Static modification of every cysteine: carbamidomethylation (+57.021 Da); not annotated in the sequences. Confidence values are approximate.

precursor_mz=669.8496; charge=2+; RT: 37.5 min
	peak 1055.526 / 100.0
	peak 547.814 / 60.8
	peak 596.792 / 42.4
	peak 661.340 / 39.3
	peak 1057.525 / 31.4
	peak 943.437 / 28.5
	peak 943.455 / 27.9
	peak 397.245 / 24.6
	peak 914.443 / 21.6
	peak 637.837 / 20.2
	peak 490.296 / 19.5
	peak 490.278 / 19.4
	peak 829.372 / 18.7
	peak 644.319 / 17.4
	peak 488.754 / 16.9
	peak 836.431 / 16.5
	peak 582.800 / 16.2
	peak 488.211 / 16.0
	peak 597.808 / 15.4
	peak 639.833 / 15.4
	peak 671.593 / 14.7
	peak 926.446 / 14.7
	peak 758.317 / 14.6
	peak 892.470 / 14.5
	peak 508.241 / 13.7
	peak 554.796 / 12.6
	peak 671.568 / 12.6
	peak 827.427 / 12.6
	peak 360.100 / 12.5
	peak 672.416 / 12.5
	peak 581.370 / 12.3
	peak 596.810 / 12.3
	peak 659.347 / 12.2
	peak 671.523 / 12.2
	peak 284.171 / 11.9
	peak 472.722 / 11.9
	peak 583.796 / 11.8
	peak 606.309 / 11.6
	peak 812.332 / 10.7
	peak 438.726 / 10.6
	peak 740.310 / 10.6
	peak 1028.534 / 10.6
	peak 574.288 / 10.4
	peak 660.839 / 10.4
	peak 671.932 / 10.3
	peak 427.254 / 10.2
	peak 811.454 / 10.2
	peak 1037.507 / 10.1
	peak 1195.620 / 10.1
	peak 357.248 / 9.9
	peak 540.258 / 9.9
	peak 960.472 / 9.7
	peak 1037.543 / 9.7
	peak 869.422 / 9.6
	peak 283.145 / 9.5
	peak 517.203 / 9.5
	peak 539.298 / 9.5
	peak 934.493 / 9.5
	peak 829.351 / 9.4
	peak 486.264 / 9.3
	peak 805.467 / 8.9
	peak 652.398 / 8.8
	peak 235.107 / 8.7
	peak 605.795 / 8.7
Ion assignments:
y2+: 284.171
y3+: 397.245
y5+: 581.370
y8++: 490.296
y9++: 547.814
b3+: 360.100
b6+: 758.317
b7+: 829.372
b9+: 1055.526
b10++: 596.810
y9-NH3++: 539.298
b6-H2O+: 740.310
b7-NH3+: 812.332
b9-H2O+: 1037.543
p-H2O++: 660.839
p-NH3++: 661.340
IEAL internal: 427.254
Possible sequences:
- EDDRIEALLHK - almost certain, 99%
Modifications: none | Molecular formula: C57H95N17O20 | Monoisotopic mass: 1337.6939 Da | Precursor mass error: -6.9 ppm | Matched intensity: 37% | Bond coverage: 7 of 10 | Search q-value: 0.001 | Observed mass: 1337.685 Da | Specificity: one end was not made by the enzyme

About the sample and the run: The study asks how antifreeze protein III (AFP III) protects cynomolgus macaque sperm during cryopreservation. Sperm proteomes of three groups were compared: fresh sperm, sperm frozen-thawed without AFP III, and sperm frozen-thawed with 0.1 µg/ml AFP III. Conditions of this sample: organism: Macaca fascicularis; material: sperm. The proteins underwent trypsin digestion. The data come from timsTOF Pro.